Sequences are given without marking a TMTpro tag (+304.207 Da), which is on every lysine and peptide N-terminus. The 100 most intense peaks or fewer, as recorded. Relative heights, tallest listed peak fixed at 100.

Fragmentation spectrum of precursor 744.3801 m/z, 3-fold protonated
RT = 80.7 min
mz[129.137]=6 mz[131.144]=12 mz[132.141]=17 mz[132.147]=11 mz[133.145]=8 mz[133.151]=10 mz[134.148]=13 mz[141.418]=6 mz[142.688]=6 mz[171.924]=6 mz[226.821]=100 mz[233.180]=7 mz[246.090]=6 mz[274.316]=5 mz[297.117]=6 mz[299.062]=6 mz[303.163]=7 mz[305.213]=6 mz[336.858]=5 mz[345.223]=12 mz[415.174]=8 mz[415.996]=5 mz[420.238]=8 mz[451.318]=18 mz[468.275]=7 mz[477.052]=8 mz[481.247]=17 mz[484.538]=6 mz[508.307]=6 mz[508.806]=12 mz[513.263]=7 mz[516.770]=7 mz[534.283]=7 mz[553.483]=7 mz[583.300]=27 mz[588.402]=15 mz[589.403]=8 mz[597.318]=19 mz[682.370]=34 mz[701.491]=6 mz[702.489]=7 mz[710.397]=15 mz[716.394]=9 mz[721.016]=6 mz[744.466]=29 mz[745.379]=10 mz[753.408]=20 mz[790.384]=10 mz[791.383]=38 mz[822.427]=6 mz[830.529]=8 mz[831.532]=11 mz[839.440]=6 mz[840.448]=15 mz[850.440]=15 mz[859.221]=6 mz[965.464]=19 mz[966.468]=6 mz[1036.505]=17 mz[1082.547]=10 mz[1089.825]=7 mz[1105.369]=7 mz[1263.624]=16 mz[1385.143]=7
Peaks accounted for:
345.223  y3
850.440  y7
965.464  y8
1036.505  y9
1263.624  y12
420.238  b1
583.300  b2
682.370  b3
753.408  b4
840.448  b5
1082.547  b8
822.427  b5-18
305.213  tag ion
129.137  tag reporter
131.144  tag reporter
132.141  tag reporter
132.147  tag reporter
133.145  tag reporter
133.151  tag reporter
134.148  tag reporter
966.468  y8 13C
Rank 1: DYVASQGGLADYINDIGR
Conf.: 0.99
Modifications: only the fixed ones
Theoretical neutral mass: 2230.1191 Da
Precursor error: -0.3 ppm
Matched intensity: 37%
Backbone bonds with an ion: 11 of 17
From protein: Methyl-accepting chemotaxis protein (trg, Q6MJZ4)
Protein's organism: Bdellovibrio bacteriovorus
Precursor neutral mass: 2230.118 Da
Probably co-isolated: VALIENAEFVEGSDK, 3+, precursor 743.75. Ions: y1 451.318, b3 588.402, y4 710.397, b5 830.529, y5 839.440

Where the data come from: organism=Bdellovibrio bacteriovorus HD100. Proteins were digested with trypsin. For these measurements the instrument was Orbitrap Fusion Lumos.